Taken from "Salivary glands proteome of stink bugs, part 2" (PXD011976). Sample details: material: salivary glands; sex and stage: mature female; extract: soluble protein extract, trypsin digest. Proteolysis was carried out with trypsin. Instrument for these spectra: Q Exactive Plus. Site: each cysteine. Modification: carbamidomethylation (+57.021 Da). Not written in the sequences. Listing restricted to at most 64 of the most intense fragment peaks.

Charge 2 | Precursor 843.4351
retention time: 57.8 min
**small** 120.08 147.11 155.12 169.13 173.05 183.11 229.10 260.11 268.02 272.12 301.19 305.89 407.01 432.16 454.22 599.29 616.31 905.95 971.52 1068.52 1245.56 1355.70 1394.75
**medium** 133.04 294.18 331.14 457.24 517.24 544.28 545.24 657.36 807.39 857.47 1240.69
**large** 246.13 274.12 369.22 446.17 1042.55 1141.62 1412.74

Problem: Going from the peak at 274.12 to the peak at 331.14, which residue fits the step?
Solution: Measured gap 57.02 versus residue mass 57.02: a match to glycine (G).

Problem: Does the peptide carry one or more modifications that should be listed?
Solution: No modifications to list.

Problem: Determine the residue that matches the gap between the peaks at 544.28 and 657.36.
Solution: The residue matching the gap of 113.08 is leucine or isoleucine (L/I), residue mass 113.08.

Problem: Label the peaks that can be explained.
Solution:
- y1, 147.11
- y2, 294.18
- y3, 457.24
- y4, 544.28
- y5, 657.36
- y7, 857.47
- y9, 1042.55
- y10, 1141.62
- y11, 1240.69
- y13, 1412.74
- b2, 274.12
- b3, 331.14
- b4, 446.17
- b5, 545.24
- a1, 133.04
- a2, 246.13
- a5, 517.24
- internal-GD, 173.05
- internal-GDV, 272.12
- immonium F, 120.08

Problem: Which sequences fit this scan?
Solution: CIGDVVGQSLLSYFK (0.99)